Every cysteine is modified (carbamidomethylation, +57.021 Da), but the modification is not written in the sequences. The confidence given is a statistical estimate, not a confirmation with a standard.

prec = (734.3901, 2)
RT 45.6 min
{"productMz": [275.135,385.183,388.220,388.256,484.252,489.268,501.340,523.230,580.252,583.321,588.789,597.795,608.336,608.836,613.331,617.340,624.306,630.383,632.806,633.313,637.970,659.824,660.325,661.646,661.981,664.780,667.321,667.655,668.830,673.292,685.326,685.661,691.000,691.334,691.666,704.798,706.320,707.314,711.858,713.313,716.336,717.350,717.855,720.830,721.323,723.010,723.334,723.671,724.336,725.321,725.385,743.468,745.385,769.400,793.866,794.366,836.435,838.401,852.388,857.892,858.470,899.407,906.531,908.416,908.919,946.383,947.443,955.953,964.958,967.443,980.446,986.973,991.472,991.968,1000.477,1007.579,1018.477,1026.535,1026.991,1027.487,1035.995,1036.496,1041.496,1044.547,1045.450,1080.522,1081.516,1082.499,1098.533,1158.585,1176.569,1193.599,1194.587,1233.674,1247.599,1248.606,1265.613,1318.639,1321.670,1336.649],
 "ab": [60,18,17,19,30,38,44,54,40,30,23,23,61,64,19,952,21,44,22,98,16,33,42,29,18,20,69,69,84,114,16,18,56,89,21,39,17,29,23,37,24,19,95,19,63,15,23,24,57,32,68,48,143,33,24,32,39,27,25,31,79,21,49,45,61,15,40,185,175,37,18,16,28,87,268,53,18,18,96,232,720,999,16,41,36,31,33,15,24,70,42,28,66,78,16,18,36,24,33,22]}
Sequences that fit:
1) FSPETYLELLQK	99%
PTMs: none; Formula: C69H106N14O21; Mass error: -0.0 ppm; Explained intensity: 23%; Bonds covered: 8 of 11; Neutral mass: 1466.766 Da; Order not shown by the fragments: F1-S2, P3-E4, L10-Q11
Matched peaks: y3 (388.256); y4 (501.340); y10-H2O++ (608.336); y10-H2O++ iso1 (608.836); y10++ (617.340); y5 (630.383); b6 (725.321); parent-H2O++ (725.385); y6 (743.468); b7 (838.401); y7 (906.531); b8 (967.443); y8 (1007.579); b9 (1080.522); y10 (1233.674); b11 (1321.670)

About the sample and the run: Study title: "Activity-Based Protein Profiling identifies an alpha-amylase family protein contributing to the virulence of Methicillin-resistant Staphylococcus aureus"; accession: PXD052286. organism=Staphylococcus aureus. Conditions of this sample: strain: USA300 JE2; material: cells; medium: tryptic soy agar with 100 mM MgCl2; time: 24 h growth; extract: streptavidin enrichment of probe-labelled proteins. Peptides were produced with trypsin as the protease. Instrument: LTQ Orbitrap (fragmentation by CID).